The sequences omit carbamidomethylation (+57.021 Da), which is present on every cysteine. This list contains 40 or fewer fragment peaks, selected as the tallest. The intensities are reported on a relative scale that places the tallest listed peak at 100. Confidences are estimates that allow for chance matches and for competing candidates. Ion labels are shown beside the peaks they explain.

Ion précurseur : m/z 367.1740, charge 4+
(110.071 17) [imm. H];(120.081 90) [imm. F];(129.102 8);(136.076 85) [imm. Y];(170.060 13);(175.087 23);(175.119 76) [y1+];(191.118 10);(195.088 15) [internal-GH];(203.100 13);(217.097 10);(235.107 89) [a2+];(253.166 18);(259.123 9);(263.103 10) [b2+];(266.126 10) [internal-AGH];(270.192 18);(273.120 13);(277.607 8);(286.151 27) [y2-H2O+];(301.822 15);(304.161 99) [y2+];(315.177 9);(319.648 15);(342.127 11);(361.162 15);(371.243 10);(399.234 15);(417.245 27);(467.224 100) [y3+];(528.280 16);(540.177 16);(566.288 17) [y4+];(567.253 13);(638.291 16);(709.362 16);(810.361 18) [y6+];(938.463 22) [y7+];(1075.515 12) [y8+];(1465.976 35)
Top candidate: DFAGHKEDVYER [0.99]
Modifications: none
Explained intensity: 65%
Bond coverage: 8 of 11
Organism: Sordaria macrospora
Peptide ends: one end was not made by the enzyme
Stretches of unproven order: D1-F2, A3-G4, E7-D8

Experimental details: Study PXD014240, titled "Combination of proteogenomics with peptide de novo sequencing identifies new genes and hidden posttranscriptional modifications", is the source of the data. Taxon: Sordaria macrospora. Conditions of this sample: strain: R19027 (wild type); genotype: wild type; genome: PRJNA391581; material: mycelium; time: 7 days; medium: BMM liquid medium; method: trypsin digestion, pH 8. The enzyme used for digestion was trypsin.